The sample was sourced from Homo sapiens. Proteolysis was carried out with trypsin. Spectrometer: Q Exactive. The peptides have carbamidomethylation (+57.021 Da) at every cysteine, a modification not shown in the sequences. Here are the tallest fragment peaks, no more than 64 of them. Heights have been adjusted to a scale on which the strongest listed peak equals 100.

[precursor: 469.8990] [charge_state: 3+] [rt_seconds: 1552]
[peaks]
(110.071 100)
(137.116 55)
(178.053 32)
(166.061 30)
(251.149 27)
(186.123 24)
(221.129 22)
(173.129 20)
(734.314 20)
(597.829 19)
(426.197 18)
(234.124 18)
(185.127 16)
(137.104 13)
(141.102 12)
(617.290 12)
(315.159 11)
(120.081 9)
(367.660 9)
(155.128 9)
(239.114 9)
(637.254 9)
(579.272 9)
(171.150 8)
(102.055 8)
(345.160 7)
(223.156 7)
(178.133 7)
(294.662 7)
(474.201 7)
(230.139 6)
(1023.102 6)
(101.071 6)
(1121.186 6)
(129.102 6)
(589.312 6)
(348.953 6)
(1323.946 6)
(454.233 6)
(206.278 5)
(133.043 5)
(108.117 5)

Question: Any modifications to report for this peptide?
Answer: Yes, this peptide carries a heavy SILAC label on K6 and a heavy SILAC label on R11.

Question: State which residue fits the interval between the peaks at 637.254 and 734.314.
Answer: Gap: 97.060 | Match: proline (P) | Residue mass: 97.053

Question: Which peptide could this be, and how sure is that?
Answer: IHTGEK[Label:13C(6)15N(2)]PYECR[Label:13C(6)15N(4)]
Probability: 99%
Alternative assignments: nothing close

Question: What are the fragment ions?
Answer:
102.06 E immonium
110.07 H immonium
133.04 C(cam) immonium
185.13 y1
223.16 a2
251.15 b2
345.16 y2
367.66 y5++
474.20 y3
579.27 y9++
637.25 y4
734.31 y5

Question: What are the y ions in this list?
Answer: y1, y2, y3, y4, y5 and y9.

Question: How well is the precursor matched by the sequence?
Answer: The m/z calculates to 469.8983, so the error is +1.4 ppm.

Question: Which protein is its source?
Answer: Zinc finger protein 546 (ZNF546, Q86UE3), residues 434 to 444; number of other genes with the same peptide: 8.